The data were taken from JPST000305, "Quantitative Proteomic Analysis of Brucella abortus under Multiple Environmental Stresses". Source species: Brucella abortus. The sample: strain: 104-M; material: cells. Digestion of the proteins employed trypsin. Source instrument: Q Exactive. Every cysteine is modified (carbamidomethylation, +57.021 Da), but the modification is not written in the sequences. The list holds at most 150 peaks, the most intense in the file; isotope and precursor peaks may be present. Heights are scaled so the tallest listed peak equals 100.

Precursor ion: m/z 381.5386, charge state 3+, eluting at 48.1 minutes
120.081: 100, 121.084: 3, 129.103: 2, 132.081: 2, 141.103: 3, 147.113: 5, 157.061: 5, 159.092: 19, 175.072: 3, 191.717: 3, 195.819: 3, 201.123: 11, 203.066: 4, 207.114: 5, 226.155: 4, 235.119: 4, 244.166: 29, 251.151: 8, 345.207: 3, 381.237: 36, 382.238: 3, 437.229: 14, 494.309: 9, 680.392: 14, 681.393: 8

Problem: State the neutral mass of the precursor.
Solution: 1141.594 Da, obtained as 3 × (m/z − 1.00728).

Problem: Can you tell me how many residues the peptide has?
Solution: 9 residues long.

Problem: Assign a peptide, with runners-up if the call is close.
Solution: FSDLWLHPK 0.98

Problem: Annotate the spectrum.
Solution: 120.081 imm. F | 121.084 imm. F isotope | 129.103 y1-H2O+ | 147.113 y1+ | 159.092 imm. W | 175.072 internal-SD-CO | 203.066 internal-SD | 207.114 a2+ | 226.155 y2-H2O+ | 235.119 internal-HP | 244.166 y2+ | 251.151 internal-LH | 437.229 internal-WLH | 494.309 y4+ | 680.392 y5+ | 681.393 y5+ isotope